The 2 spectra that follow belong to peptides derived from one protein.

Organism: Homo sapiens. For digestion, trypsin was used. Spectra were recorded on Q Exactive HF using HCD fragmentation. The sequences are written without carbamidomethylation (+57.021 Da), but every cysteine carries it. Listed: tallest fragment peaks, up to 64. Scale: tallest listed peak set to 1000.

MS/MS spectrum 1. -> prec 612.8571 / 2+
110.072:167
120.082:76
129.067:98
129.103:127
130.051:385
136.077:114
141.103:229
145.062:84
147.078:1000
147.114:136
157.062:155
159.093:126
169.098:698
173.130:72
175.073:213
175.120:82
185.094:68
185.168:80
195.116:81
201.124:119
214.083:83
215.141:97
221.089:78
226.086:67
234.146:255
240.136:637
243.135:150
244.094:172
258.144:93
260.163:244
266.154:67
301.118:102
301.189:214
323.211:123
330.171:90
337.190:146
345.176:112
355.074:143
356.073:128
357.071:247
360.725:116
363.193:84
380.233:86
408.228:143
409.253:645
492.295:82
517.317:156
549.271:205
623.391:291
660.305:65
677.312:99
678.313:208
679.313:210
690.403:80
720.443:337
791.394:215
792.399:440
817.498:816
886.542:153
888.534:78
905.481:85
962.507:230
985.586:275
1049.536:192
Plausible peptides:
* PAAPAPPPPKPGK, probability 99%
Labelled peaks: y(1) 147.11 | y(3) 301.19 | y(6) 623.39 | y(7) 720.44 | y(7)++ 360.73 | y(8) 817.50 | y(8)++ 409.25 | y(9) 888.53 | y(10) 985.59 | b(2) 169.10 | b(3) 240.14 | b(4) 337.19 | b(5) 408.23 | y(1)-H2O 129.10 | a(2) 141.10 | a(5) 380.23 | internal-PAP 266.15 | internal-PPK 323.21 | internal-PPPPK 517.32

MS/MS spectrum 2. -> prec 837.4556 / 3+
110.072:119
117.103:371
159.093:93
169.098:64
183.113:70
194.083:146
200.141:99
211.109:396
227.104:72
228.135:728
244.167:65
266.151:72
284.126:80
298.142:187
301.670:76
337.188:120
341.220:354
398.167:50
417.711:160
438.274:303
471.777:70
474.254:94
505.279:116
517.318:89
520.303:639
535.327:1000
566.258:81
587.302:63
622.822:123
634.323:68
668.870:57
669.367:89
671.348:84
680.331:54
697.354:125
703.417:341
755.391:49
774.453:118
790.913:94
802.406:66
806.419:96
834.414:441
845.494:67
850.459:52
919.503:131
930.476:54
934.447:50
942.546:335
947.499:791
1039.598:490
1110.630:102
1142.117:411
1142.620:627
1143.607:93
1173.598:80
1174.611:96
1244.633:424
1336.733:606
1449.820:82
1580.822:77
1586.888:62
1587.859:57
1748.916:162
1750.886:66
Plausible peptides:
* VQPGENSVLHLPEAPPAAPAPPPPK, probability 99%
Labelled peaks: y(2) 244.17 | y(3) 341.22 | y(4) 438.27 | y(5) 535.33 | y(7) 703.42 | y(8) 774.45 | y(9) 845.49 | y(10) 942.55 | y(10)++ 471.78 | y(11) 1039.60 | y(11)++ 520.30 | y(12) 1110.63 | y(14) 1336.73 | y(14)++ 668.87 | y(15) 1449.82 | y(16) 1586.89 | y(23)++ 1142.12 | b(2) 228.14 | b(2)-NH3 211.11 | a(2) 200.14 | internal-AP 169.10 | internal-PE 227.10 | internal-APP 266.15 | internal-PGE 284.13 | internal-PEA 298.14 | internal-APPA 337.19 | internal-PGEN 398.17 | internal-PPAAPA 505.28 | imm. H 110.07 | y(14)++ M+1 669.37 | y(23)++ M+1 1142.62

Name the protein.
V-set and transmembrane domain-containing protein 2-like protein (VSTM2L, Q96N03).

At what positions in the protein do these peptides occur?
VQPGENSVLHLPEAPPAAPAPPPPK (163-187), PAAPAPPPPKPGK (178-190).

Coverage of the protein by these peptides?
Of the 204 residues in the protein, the peptides cover 28, or 14%.